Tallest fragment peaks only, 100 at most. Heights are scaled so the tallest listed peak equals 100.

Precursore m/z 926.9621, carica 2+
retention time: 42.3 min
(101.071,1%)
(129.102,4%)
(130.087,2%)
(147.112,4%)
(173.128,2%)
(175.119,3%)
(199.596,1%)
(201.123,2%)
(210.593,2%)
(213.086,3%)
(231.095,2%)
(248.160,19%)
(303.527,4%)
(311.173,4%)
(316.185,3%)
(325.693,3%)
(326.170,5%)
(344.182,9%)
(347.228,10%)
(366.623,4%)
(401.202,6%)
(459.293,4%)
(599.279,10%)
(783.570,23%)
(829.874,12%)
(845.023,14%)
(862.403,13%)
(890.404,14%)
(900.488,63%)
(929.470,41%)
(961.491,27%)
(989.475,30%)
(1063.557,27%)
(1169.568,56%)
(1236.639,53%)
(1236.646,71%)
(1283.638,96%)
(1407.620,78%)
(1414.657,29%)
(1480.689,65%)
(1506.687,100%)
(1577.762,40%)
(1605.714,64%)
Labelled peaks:
129.102	y1-H2O
130.087	y1-NH3
147.112	y1
213.086	b2-H2O
231.095	b2
248.160	y2
316.185	a3
326.170	b3-H2O
344.182	b3
347.228	y3
401.202	b4
1236.639	y10
1407.620	b12
1506.687	b13
Peptide call: (fo)-TTLGTDPERFC(cam)TVVTK (90%)
Modifications: formylation on the N-terminus and carbamidomethylation on C11; Monoisotopic mass: 1851.9037 Da; Error: +3.2 ppm; Explained intensity: 29%; Backbone bonds with an ion: 8 of 15; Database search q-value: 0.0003; Measured neutral mass: 1851.910 Da

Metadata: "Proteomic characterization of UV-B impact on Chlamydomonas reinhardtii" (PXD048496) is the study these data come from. The sample was obtained from Chlamydomonas reinhardtii. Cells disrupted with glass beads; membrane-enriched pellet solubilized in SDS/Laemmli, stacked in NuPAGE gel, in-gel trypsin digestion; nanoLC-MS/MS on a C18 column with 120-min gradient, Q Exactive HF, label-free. Conditions of this sample: material: cells, membrane-enriched pellet; treatment: control (UV-B blocked); time: 16 h; medium: High Salt Medium. Digestion: trypsin. The instrument was Q Exactive HF.